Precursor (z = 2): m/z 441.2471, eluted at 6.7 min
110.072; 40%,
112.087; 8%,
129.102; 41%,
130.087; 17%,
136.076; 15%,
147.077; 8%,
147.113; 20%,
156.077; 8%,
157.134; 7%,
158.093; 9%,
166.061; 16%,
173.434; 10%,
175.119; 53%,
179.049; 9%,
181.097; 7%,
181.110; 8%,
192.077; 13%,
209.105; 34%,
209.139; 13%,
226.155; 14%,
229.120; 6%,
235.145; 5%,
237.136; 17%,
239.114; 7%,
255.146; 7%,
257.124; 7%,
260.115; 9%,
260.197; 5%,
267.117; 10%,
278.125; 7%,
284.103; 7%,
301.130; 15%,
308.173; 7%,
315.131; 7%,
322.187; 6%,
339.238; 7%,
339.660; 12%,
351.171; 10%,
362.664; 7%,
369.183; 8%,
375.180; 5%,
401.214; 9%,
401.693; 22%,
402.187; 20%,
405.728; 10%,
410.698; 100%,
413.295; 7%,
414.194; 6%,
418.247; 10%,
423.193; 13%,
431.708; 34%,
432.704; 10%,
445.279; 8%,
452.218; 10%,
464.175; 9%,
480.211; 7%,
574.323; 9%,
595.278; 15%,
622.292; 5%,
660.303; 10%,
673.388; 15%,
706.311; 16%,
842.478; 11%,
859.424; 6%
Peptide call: AHVEGQLK [0.99]
Mods: none
Formula: C38H64N12O12
Error: +3.4 ppm
Matched intensity: 26%
Bond coverage: 6 of 7
Peak assignments: {"147.11": "y1", "260.20": "y2", "445.28": "y4", "574.32": "y5", "673.39": "y6", "405.73": "y7²⁺", "209.11": "b2", "308.17": "b3", "622.29": "b6", "129.10": "y1-H2O", "130.09": "y1-NH3", "181.11": "a2", "315.13": "int. EGQ", "110.07": "immonium H"}

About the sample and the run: Organism: Arabidopsis thaliana. Recorded for this sample: strain: T87 cell line; material: cultured cells; genotype: stably expressing 3xFLAG-10xHis-NRPE1 and GFP; extract: anti-FLAG affinity purified Pol V complex; medium: JPL3 medium. Enzyme used for proteolysis: trypsin. Instrument: Q Exactive, HCD.